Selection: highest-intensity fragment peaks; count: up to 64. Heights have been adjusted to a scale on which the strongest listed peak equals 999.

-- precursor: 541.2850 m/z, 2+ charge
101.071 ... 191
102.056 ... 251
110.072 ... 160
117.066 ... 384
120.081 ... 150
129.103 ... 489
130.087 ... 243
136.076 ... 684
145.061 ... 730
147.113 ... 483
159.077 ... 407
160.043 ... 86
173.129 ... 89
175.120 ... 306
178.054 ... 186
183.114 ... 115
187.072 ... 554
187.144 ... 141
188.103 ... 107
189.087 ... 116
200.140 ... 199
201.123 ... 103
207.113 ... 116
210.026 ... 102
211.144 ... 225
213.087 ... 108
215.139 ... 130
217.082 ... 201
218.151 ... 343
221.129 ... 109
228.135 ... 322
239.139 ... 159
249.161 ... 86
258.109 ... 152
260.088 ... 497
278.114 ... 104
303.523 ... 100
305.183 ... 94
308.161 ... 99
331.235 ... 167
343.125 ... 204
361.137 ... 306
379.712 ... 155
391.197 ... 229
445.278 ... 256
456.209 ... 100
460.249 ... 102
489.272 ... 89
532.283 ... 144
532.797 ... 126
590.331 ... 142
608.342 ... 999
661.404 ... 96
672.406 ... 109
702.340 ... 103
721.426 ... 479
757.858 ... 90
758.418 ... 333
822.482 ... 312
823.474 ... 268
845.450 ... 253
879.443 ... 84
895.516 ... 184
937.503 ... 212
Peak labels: 147.113 is y1 +K, 218.151 is y2 +A, 331.235 is y3 +L, 445.278 is y4 +N, 608.342 is y5 +Y, 721.426 is y6 +L, 822.482 is y7 +T, 937.503 is y8 +D, 145.061 is b2 +SG, 260.088 is b3 +D, 361.137 is b4 +T, 129.103 is y1-18, 130.087 is y1-17, 200.140 is y2-18, 201.123 is y2-17, 460.249 is y8-18(2+), 343.125 is b4-18, 456.209 is b5-18, 117.066 is a2, 187.144 is internal TL-28, 189.087 is internal DT-28, 215.139 is internal TL, 217.082 is internal DT, 228.135 is internal NL, 278.114 is internal YN, 391.197 is internal LYN, 136.076 is Y immonium
Call: SGDTLYNLAK, 0.99
Modified residues: none
Calculated monoisotopic mass: 1080.5451 Da
Mass error: +9.5 ppm
Bonds covered: 8 of 9
From protein: LysM peptidoglycan-binding domain-containing protein (KB449_07880, A0ABT6TDI8)
Residues: 8-17
Neutral mass: 1080.555 Da
Order not shown by the fragments: S1-G2

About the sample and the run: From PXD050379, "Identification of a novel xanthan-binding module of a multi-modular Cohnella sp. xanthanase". This sample is of Cohnella sp. origin. Sample conditions: strain: 56 VKM B-36720; genome: JAZDQE000000000; material: culture supernatant (secretome); extract: in-gel tryptic digest. The digest was prepared with trypsin. Acquired on Q Exactive HF with HCD.